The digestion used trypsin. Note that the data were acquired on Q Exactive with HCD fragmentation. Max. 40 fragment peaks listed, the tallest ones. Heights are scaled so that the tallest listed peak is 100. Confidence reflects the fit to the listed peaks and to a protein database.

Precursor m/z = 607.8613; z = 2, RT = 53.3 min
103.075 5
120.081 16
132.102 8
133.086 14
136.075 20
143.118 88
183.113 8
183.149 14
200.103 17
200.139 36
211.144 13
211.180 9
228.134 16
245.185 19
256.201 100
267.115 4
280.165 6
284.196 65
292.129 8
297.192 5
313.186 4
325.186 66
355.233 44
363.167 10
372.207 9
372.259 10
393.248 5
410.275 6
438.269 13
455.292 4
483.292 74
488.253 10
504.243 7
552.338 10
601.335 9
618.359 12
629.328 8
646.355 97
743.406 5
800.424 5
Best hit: [+57.0215]-LIAQYPLNIL (0.75)
Precursor neutral mass: 1213.708 Da
Assigned peaks: 132.10 y1 | 245.19 y2 | 284.20 b2 | 355.23 b3 | 483.29 b4 | 646.36 b5 | 743.41 b6 | 552.34 y5-NH3 | 629.33 b5-NH3 | 143.12 a1 | 256.20 a2 | 618.36 a5 | 183.15 int PL-CO | 200.10 int AQ | 200.14 int LN-CO | 211.14 int PL | 228.13 int LN | 292.13 int QY | 313.19 int IAQ | 325.19 int PLN | 363.17 int AQY | 438.27 int PLNI | 488.25 int YPLN | 136.08 immonium Y